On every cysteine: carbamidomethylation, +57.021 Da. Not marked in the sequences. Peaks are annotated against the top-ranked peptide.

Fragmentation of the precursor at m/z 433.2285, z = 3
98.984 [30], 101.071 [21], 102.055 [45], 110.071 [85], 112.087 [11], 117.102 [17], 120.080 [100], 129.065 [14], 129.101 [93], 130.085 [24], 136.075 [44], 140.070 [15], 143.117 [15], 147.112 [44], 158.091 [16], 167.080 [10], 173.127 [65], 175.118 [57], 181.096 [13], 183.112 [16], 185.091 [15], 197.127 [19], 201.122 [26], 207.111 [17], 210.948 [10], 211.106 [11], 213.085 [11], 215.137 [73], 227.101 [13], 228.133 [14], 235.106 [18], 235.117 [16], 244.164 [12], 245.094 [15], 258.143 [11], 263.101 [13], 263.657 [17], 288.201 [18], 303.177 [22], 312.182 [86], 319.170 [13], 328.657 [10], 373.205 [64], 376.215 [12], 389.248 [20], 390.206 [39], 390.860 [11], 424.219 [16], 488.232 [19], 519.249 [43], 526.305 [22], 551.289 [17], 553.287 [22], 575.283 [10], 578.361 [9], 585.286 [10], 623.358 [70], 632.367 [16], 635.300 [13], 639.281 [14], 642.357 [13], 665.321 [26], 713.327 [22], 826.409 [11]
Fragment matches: 175.118 = y1 | 319.170 = y3 | 390.206 = y4 | 519.249 = y5 | 328.657 = y6^2+ | 713.327 = y7 | 826.409 = y8 | 585.286 = y11^2+ | 642.357 = b6 | 158.091 = y1-NH3 | 639.281 = y6-NH3 | 553.287 = y11-CH4SO^2+ | 578.361 = b6-CH4SO | 102.055 = Imm-E | 110.071 = Imm-H | 112.087 = Imm-R-NH3
Proposed peptides:
  KPM[Oxidation]VLGHEASGR | 99%
Modifications: oxidation on M3 | Elemental formula: C54H92N18O17S | Matched intensity: 25% | Bonds covered: 8 of 11 | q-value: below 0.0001 | Organism: Sparus aurata | Measured neutral mass: 1296.664 Da | Residues the ladder does not order: P2-V4, S10-G11

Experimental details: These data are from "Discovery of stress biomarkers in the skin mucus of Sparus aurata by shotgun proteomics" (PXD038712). Sample from Sparus aurata. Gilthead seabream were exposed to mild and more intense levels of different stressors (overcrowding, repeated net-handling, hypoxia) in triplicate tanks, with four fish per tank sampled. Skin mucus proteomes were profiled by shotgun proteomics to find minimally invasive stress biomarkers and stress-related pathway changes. The peptides come from proteins digested with trypsin. Mass spectrometer: Q Exactive.